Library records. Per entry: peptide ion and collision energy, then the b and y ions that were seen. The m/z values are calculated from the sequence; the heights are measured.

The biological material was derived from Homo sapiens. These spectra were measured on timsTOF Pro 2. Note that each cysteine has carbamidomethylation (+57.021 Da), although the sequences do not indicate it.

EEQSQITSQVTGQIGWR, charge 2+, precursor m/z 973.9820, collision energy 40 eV
361.198[921] y2+
418.220[866] y3+
474.183[355] b4+
531.304[599] y4+
602.242[633] b5+
659.362[311] y5+
715.326[999] b6+
716.384[644] y6+
816.373[644] b7+
817.432[744] y7+
916.500[843] y8+
1031.464[611] b9+
1044.558[644] y9+
1130.532[566] b10+
1131.591[744] y10+
1231.580[599] b11+
1232.638[555] y11+
1345.722[266] y12+

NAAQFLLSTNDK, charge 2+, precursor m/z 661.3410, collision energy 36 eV
257.124[454] b3+
376.183[276] y3+
385.183[259] b4+
477.230[328] y4+
532.251[245] b5+
564.262[999] y5+
645.336[199] b6+
677.346[726] y6+
790.430[482] y7+
845.452[241] b8+
937.499[489] y8+
946.499[178] b9+
1060.542[35] b10+
1065.557[171] y9+
1136.595[210] y10+
1207.632[206] y11+

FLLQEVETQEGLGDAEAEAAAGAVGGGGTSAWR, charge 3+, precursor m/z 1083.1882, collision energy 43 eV
361.198[228] y2+
374.244[594] b3+
432.235[574] y3+
502.302[643] b4+
519.267[465] y4+
620.315[208] y5+
631.345[594] b5+
677.337[257] y6+
709.345[534] y16++
730.413[237] b6+
734.358[682] y7+
791.379[950] y8+
848.401[999] y9+
859.456[435] b7+
947.469[594] y10+
960.504[544] b8+
1015.980[376] y23++
1018.506[544] y11+
1075.528[603] y12+
1088.562[228] b9+
1146.565[574] y13+
1195.054[396] y26++
1217.602[435] y14+
1217.605[89] b10+
1274.626[504] b11+
1387.710[208] b12+
1417.682[583] y16+
1617.762[673] y18+

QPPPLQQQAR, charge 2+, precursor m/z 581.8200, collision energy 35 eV
226.119[999] b2+
323.171[837] b3+
743.416[680] y6+
840.469[356] y7+
937.521[762] y8+

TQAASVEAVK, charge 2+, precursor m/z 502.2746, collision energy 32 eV
230.114[376] b2+
301.151[311] b3+
317.218[733] y3+
372.188[422] b4+
446.261[500] y4+
459.220[305] b5+
545.329[136] y5+
558.288[487] b6+
632.361[460] y6+
703.398[616] y7+
774.436[999] y8+

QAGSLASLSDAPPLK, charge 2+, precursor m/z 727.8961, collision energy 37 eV
260.197[999] y2+
344.156[504] b4+
454.302[931] y4+
525.340[538] y5+
615.310[538] b7+
727.398[384] y7+
728.394[956] b8+
840.483[435] y8+
927.515[248] y9+
998.552[290] y10+
1111.636[478] y11+
1198.668[341] y12+
1255.689[461] y13+

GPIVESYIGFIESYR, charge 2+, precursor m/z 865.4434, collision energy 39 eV
268.166[904] b3+
367.234[999] b4+
496.277[285] b5+
554.257[547] y4+
583.309[285] b6+
667.341[511] y5+
746.372[547] b7+
814.409[404] y6+
859.456[595] b8+
871.431[797] y7+
916.477[107] b9+
984.515[619] y8+
1147.578[833] y9+
1234.610[452] y10+
1363.653[143] y11+
1462.721[369] y12+